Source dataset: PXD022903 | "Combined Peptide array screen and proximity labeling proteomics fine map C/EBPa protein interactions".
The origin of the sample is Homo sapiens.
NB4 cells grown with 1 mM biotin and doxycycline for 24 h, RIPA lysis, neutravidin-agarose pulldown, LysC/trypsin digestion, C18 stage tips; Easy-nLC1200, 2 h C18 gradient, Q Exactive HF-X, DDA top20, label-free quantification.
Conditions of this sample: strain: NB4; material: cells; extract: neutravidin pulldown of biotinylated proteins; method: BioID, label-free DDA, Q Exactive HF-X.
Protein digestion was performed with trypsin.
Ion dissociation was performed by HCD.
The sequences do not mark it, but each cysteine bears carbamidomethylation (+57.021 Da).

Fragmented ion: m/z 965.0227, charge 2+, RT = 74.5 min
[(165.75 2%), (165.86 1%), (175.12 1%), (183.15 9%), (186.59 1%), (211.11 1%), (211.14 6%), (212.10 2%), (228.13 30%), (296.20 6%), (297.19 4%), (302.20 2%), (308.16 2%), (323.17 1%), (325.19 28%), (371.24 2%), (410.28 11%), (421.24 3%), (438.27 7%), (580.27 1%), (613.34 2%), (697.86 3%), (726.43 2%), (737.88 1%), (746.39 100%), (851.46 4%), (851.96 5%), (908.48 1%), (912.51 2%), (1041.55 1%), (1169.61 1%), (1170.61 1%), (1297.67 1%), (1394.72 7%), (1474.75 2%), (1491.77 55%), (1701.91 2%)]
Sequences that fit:
* INPLPPQQEWINQPVR | near certain, 99%
PTMs: none | Molecular formula: C88H137N25O24 | Intensity explained: 96% | Backbone bonds with an ion: 13 of 15 | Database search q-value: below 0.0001 | Taxon: Homo sapiens | Neutral mass: 1928.031 Da | Order not shown by the fragments: N12-Q13, P14-V15
Marked peaks: 175.12 = y1, 183.15 = int PL-CO, 211.11 = b2-NH3, 211.14 = int PL, 212.10 = int NP, 228.13 = b2, 297.19 = a3, 308.16 = b3-NH3, 323.17 = int PPQ, 325.19 = b3, 371.24 = y3, 410.28 = a4, 421.24 = b4-NH3, 438.27 = b4, 580.27 = int PPQQE, 613.34 = y5, 697.86 = y11++, 726.43 = y6, 737.88 = y12-NH3++, 746.39 = y12++, 851.46 = y14++, 851.96 = y14++ 13C, 908.48 = y15++, 912.51 = y7, 1041.55 = y8, 1169.61 = y9, 1170.61 = y9 13C, 1297.67 = y10, 1394.72 = y11, 1474.75 = y12-NH3, 1491.77 = y12, 1701.91 = y14